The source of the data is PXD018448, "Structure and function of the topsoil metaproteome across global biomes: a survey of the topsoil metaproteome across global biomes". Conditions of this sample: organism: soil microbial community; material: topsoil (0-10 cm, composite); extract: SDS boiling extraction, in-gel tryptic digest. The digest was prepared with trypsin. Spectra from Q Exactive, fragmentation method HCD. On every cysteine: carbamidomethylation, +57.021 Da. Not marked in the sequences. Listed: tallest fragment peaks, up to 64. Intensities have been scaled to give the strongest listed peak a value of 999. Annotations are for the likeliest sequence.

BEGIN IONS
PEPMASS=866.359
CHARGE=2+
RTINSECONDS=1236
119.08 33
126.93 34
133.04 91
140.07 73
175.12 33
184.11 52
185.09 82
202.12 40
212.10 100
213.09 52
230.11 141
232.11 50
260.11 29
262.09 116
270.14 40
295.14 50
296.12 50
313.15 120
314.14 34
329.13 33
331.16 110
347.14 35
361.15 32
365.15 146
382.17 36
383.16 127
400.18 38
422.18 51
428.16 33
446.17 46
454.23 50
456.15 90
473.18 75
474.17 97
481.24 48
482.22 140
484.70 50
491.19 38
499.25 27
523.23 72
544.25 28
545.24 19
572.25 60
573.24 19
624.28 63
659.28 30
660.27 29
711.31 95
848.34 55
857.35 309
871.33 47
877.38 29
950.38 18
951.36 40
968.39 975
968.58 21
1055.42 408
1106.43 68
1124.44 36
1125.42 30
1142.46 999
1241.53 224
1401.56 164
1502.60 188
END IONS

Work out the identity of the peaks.
175.12  y(1)+
422.18  y(3)+
523.23  y(4)+
624.28  y(5)+
711.31  y(6)+
968.39  y(8)+
484.70  y(8)++
1055.42  y(9)+
1142.46  y(10)+
1241.53  y(11)+
1401.56  y(12)+
1502.60  y(13)+
230.11  b(2)+
331.16  b(3)+
491.19  b(4)+
950.38  y(8)-H2O+
951.36  y(8)-NH3+
1124.44  y(10)-H2O+
1125.42  y(10)-NH3+
212.10  b(2)-H2O+
213.09  b(2)-NH3+
313.15  b(3)-H2O+
314.14  b(3)-NH3+
473.18  b(4)-H2O+
474.17  b(4)-NH3+
572.25  b(5)-H2O+
659.28  b(6)-H2O+
660.27  b(6)-NH3+
202.12  a(2)+
857.35  p-H2O++
185.09  internal SP
232.11  internal CV-CO
260.11  internal CV
262.09  internal TC
329.13  internal CVS-H2O
347.14  internal CVS
361.15  internal TCV
446.17  internal PCST
133.04  imm(C(cam))

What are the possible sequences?
QTTCVSSPCSTTCSR
Probability correct: 0.99

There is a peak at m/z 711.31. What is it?
The annotation at m/z 711.31 is y(6)+, which stands for the last 6 residues (STTCSR), charge 1+.